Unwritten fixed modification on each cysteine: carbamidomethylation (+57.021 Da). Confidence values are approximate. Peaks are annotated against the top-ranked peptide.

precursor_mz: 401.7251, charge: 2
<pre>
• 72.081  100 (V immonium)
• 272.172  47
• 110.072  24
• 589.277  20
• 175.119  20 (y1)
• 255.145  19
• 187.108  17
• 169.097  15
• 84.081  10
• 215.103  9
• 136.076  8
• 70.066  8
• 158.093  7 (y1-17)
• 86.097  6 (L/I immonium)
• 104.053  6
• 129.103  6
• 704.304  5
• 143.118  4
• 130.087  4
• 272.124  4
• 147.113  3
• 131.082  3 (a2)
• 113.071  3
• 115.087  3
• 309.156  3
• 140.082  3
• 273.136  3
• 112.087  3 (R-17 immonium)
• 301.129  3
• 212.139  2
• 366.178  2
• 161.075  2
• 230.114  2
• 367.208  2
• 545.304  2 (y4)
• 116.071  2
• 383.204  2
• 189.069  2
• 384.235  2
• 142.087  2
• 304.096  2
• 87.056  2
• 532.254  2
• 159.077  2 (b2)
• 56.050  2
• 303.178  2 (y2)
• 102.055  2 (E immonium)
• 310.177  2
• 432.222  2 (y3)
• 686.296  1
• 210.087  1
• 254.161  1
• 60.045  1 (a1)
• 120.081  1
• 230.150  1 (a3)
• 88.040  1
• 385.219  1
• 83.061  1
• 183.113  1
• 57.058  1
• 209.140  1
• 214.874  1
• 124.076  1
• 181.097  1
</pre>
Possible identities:
1. SAVLEQR, probability 0.99
Formula: C33H59N11O12
Explained intensity: 36%
Backbone bonds with an ion: 5 of 6
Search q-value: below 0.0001
Observed mass: 801.436 Da
Another precursor seems to contribute: VDGMEPR (2+, m/z 402.19): b2 215.103, b3 272.124, y2 272.172, y4 532.254, y5 589.277, y6 704.304

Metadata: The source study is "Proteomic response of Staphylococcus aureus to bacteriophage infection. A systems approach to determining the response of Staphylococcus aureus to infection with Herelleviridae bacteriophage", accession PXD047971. Origin (species): Staphylococcus aureus. Sample details: strain: SA191REV (sequence type 239); material: cells; medium: LB. For digestion, trypsin was used. Mass spectrometer: Q Exactive HF.